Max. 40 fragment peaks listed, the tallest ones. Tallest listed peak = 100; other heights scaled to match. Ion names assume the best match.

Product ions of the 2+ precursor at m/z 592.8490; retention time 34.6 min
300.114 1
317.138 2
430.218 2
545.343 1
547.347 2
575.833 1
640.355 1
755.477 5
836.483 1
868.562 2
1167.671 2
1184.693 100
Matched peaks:
mz,ion
545.343,y5
755.477,y7
868.562,y8
317.138,b2
430.218,b3
640.355,b5
300.114,b2-NH3
836.483,b7-H2O
1184.693,prec
What it could be: {"C(+57.02)RLPLLTVGR": 0.90}
Modifications: carbamidomethylation on C1
Molecular formula: C51H93N17O13S
Theoretical neutral mass: 1183.6859 Da
Precursor mass error: -2.1 ppm
Matched intensity: 95%
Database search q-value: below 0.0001
Source protein: Methyltransferase (CCNA_01069, A0A0H3C8J9)
Position in protein: 28-37

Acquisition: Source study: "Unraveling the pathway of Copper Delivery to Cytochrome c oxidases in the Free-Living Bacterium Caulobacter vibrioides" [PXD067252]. Material from Caulobacter vibrioides NA1000 was analysed. Recorded for this sample: strain: NA1000; material: whole cells. enzyme=trypsin. Recorded on timsTOF Pro.